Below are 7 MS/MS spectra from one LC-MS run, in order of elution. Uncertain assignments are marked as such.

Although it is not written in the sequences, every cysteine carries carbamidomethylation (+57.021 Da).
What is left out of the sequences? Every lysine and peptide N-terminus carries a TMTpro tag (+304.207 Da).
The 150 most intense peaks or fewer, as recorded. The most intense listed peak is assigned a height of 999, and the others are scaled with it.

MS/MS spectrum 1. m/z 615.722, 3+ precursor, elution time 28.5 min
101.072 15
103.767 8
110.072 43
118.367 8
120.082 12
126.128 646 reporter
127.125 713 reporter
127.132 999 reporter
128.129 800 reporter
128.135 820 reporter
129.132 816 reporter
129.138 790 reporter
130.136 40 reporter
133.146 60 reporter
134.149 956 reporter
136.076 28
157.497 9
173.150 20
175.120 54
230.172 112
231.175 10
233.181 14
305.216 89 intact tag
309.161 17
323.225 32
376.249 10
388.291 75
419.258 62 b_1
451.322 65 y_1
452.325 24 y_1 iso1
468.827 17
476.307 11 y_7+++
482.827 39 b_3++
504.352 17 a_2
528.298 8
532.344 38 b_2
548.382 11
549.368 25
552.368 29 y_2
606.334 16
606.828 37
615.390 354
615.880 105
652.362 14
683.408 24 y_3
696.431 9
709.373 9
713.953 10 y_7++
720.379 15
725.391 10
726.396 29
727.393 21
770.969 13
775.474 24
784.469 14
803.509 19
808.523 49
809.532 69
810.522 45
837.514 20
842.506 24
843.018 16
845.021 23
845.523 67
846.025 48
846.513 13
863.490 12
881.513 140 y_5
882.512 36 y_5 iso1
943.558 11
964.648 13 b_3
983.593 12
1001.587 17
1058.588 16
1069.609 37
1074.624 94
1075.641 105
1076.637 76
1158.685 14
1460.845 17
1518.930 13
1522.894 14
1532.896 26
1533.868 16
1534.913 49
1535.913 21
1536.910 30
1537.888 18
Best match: NLKPTMTK
Assignment confidence: 98%
Modified residues: only the fixed ones; Bonds covered: 6 of 7; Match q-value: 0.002

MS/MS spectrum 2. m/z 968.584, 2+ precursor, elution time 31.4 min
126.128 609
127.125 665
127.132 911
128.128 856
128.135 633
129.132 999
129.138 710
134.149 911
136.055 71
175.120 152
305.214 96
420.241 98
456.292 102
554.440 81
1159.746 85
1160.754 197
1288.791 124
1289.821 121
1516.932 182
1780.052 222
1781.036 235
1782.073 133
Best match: none found

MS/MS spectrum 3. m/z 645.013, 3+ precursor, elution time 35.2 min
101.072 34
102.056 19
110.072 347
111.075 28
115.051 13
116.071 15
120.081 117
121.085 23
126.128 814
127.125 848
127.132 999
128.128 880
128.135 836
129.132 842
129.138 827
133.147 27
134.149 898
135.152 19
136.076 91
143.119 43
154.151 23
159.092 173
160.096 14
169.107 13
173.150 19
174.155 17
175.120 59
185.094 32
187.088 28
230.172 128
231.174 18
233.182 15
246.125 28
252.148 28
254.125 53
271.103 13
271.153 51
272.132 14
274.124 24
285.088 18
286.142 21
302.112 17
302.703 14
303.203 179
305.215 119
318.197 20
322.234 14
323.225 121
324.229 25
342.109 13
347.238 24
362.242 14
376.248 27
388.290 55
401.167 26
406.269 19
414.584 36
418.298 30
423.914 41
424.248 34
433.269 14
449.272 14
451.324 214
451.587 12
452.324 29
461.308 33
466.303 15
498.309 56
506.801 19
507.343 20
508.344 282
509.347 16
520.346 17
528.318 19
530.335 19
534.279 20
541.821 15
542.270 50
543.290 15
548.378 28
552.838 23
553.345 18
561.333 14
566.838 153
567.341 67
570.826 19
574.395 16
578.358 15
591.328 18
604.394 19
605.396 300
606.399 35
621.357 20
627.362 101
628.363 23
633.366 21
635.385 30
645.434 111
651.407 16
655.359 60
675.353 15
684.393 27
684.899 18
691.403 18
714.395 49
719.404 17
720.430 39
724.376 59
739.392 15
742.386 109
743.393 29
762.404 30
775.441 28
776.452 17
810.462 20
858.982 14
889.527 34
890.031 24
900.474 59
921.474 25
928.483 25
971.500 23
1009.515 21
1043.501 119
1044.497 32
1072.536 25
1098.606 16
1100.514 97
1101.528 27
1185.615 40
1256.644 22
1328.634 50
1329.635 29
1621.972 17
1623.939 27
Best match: unassigned

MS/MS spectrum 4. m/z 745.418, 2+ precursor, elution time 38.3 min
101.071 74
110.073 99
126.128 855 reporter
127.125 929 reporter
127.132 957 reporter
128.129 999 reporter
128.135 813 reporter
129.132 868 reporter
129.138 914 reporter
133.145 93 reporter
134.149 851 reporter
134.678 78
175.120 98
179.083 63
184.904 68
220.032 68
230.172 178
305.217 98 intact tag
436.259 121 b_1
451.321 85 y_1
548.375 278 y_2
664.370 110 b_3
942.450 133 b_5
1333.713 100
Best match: MLDYDPK
Assignment confidence: 70%

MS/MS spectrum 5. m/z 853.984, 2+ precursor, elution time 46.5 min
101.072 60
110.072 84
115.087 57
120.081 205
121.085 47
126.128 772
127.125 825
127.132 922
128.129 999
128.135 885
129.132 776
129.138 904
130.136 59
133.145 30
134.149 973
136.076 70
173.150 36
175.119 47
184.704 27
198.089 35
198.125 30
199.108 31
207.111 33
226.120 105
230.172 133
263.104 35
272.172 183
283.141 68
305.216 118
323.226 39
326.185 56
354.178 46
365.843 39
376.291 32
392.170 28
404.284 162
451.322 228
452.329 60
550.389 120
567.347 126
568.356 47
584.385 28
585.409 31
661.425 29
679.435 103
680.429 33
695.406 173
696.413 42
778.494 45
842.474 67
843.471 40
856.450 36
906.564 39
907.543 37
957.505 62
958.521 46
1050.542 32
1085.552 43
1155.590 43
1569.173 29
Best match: no peptide assigned

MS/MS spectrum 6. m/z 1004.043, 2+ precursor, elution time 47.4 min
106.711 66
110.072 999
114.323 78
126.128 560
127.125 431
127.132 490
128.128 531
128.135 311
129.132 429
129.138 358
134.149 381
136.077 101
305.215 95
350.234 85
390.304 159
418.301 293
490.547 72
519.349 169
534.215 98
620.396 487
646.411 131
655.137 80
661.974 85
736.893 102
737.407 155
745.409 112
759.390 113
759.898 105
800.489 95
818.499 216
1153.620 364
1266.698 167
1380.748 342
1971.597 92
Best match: unidentified

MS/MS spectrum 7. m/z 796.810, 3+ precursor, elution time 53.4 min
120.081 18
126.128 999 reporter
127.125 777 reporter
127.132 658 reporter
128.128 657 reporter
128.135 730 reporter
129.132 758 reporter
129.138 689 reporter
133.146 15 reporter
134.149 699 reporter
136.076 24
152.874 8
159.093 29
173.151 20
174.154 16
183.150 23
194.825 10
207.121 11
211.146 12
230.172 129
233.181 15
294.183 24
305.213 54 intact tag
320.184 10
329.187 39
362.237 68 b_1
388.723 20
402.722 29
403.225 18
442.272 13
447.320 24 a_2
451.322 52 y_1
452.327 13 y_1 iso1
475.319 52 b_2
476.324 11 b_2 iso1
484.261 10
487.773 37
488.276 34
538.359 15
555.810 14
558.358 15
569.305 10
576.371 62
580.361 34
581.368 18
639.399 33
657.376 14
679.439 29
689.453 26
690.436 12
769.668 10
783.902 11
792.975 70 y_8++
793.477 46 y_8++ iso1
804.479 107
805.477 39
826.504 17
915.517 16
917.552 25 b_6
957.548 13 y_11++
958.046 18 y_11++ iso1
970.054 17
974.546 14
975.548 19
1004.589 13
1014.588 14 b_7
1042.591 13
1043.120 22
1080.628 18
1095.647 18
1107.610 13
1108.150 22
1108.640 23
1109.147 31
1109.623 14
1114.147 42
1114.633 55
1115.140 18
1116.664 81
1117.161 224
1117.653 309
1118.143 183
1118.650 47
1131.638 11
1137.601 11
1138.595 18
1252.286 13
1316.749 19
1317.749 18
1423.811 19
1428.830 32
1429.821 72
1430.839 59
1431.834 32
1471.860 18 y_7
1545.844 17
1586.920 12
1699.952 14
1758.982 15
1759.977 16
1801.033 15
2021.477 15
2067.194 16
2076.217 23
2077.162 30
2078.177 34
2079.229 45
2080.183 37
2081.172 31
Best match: GLSQNIPMSCLKK
Assignment confidence: 50%

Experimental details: The sample analysed here came from Mus musculus. The sample: material: medial prefrontal cortex. Protein cleavage by trypsin. Instrument: Orbitrap Fusion Lumos.